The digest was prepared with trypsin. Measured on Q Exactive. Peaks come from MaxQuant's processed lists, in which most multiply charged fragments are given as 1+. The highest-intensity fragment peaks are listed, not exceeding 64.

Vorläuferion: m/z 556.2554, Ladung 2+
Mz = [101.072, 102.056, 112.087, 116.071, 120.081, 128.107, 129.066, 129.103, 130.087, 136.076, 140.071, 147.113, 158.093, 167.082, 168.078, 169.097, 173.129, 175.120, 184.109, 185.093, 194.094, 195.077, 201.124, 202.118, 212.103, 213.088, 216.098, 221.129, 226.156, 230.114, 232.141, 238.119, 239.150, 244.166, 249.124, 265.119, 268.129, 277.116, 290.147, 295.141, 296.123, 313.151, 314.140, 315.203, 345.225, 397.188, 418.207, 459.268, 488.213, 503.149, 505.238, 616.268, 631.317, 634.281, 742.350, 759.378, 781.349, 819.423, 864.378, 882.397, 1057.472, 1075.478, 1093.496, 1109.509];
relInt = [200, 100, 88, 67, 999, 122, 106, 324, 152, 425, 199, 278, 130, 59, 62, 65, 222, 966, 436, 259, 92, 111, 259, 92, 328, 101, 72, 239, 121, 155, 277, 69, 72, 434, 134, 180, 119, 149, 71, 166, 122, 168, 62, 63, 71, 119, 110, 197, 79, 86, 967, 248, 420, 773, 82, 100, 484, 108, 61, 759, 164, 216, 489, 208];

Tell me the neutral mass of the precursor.
The expression (m/z − 1.00728) × 2 evaluates to 1110.496 Da.

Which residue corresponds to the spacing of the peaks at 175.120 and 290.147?
The peaks are 115.027 apart, matching aspartate (D) with residue mass 115.027.

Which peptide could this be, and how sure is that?
QTTFESQDR
ID confidence: high, 99%

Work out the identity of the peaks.
101.072,a1
102.056,imm. E
112.087,imm. R-NH3
120.081,imm. F
158.093,y1-NH3
175.120,y1
202.118,a2
212.103,b2-H2O
213.088,b2-NH3
216.098,int. SQ
221.129,int. TF-CO
230.114,b2
249.124,int. TF
290.147,y2
313.151,b3-H2O
418.207,y3
488.213,y4-NH3
505.238,y4
616.268,y5-H2O
634.281,y5
781.349,y6
882.397,y7

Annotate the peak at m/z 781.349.
For m/z 781.349, the assignment is y6: the last 6 residues (FESQDR), charge 1+.

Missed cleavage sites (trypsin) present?
None were missed.

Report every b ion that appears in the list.
b2.